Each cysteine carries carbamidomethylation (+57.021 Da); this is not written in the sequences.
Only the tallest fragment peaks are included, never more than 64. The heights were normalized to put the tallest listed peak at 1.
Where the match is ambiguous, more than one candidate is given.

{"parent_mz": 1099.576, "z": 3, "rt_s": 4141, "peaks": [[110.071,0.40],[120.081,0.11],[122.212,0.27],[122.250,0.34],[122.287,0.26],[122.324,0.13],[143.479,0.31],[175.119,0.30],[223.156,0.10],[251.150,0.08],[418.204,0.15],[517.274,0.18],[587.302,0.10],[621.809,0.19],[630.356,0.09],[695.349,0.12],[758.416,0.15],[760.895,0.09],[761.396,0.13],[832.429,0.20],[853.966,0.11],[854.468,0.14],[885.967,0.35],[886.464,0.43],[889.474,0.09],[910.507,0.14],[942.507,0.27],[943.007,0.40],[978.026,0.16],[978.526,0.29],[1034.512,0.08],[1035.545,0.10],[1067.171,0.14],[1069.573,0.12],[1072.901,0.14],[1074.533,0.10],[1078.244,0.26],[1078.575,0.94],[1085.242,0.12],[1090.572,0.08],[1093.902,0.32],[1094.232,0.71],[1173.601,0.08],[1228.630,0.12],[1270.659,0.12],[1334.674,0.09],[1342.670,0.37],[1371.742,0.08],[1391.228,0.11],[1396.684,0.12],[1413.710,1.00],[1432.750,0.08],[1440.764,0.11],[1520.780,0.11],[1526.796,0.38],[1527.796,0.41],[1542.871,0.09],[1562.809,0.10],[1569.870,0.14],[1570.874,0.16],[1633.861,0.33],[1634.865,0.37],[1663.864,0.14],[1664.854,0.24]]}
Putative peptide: M(ox)GETVRPSSIVSFLLHIANENNLQIVQDR
How sure: fairly high, 90%
Monoisotopic mass: 3295.6983 Da | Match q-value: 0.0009 | Protein's organism: Caenorhabditis elegans | Neutral mass: 3295.706 Da | Order not fixed by the main ion series: M1-I10, S12-L14, E20-L23, Q27-D28
Fragment ions: {"110.071": "immonium H", "120.081": "immonium F", "175.119": "y1", "223.156": "internal-LH-CO", "251.150": "internal-LH", "418.204": "y3", "517.274": "y4", "587.302": "b11 2+", "621.809": "b12-H2O 2+", "630.356": "y5", "695.349": "b13-H2O 2+", "758.416": "y6", "760.895": "b14 2+", "761.396": "b14 2+ 13C", "832.429": "y14 2+", "854.468": "y7-NH3", "885.967": "b16 2+", "886.464": "b16 2+ 13C", "942.507": "b17 2+", "943.007": "b17 2+ 13C", "978.026": "b18 2+", "978.526": "b18 2+ 13C", "1074.533": "b10", "1078.244": "prec-CH4SO 3+", "1078.575": "prec-CH4SO 3+ 13C", "1090.572": "b20-H2O 2+", "1093.902": "prec-NH3 3+", "1094.232": "prec-NH3 3+ 13C", "1173.601": "b11", "1228.630": "y10", "1342.670": "y11", "1396.684": "y12-NH3", "1413.710": "y12", "1520.780": "b14", "1526.796": "y13", "1527.796": "y13 13C", "1569.870": "b15-CH4SO", "1570.874": "b15-CH4SO 13C", "1633.861": "b15", "1634.865": "b15 13C", "1663.864": "y14", "1664.854": "y14 13C"}

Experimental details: The sample analysed here came from Caenorhabditis elegans. Recorded for this sample: treatment: BS3 cross-linking; dose: 0.5 mM BS3; extract: in-gel trypsin digest of cross-linked bands. Protease used: trypsin. Data acquired on Orbitrap Ascend.